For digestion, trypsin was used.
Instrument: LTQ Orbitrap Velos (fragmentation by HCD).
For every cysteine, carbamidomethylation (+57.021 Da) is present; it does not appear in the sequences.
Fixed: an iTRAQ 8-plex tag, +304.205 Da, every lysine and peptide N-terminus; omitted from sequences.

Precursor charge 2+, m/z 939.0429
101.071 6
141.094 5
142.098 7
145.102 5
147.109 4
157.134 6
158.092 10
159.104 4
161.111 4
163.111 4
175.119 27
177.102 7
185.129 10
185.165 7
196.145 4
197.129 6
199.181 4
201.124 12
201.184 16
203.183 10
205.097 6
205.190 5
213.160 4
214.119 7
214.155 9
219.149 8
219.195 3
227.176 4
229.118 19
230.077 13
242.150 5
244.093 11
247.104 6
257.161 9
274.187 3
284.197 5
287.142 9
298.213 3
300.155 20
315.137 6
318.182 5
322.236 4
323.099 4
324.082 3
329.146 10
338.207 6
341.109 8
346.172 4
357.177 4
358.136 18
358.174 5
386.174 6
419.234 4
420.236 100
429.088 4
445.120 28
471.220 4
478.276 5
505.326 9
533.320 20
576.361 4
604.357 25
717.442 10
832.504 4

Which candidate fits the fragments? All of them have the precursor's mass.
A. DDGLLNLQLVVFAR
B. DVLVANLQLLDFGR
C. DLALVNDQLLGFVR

Selected: C, DLALVNDQLLGFVR.

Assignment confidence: 0.99
Assigned peaks: 101.071 imm(Q), 158.092 y1-NH3+, 175.119 y1+, 257.161 y2-NH3+, 274.187 y2+, 284.197 ALV internal, 298.213 LAL internal, 318.182 LGF internal, 329.146 VND internal, 357.177 DQL internal, 358.136 NDQ internal, 420.236 b1+, 471.220 NDQL internal, 478.276 y4+, 505.326 a2+, 533.320 b2+, 576.361 a3+, 604.357 b3+, 717.442 b4+, 832.504 y7+